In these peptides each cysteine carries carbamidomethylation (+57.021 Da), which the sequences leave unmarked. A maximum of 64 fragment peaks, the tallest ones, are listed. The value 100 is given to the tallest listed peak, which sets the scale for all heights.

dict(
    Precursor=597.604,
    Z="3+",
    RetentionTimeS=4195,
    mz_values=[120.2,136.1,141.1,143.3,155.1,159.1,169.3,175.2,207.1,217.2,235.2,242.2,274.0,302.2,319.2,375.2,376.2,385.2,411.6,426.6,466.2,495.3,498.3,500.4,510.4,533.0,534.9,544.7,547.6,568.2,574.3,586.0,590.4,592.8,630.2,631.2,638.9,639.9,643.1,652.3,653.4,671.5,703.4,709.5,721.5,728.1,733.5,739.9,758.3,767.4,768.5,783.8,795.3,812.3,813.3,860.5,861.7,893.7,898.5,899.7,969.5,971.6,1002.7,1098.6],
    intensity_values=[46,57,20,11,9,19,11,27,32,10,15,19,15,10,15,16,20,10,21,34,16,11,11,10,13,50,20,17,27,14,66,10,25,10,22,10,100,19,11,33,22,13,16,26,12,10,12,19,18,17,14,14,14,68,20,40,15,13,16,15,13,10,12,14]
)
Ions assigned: 120.2 immonium F | 141.1 a2 | 159.1 immonium W | 169.3 b2 | 175.2 y1 | 411.6 b8^2+ | 466.2 y3 | 574.3 y14^3+ | 652.3 y4 | 767.4 y5 | 783.8 y12^2+ | 812.3 y13^2+ | 860.5 y14^2+ | 898.5 y6 | 969.5 y7
Sequences that fit:
* APGFAHLQAMDWMCR - 99%
Modifications: only the fixed ones | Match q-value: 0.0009 | Protein: NADH-quinone oxidoreductase subunit D (nuoD, A9W1N0) | Protein positions: 359-373 | Organism: Methylorubrum extorquens | Residues whose order the peaks leave open: F4-Q8, M13-C14

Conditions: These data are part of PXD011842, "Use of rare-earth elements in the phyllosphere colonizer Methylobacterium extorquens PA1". The sample originates from Methylorubrum extorquens PA1. Sample details: strain: PA1; material: bacterial cells. Cleaved with trypsin. Note that the data were acquired on Orbitrap Fusion with HCD fragmentation. Low-resolution MS/MS; allow 0.5 m/z on fragment masses.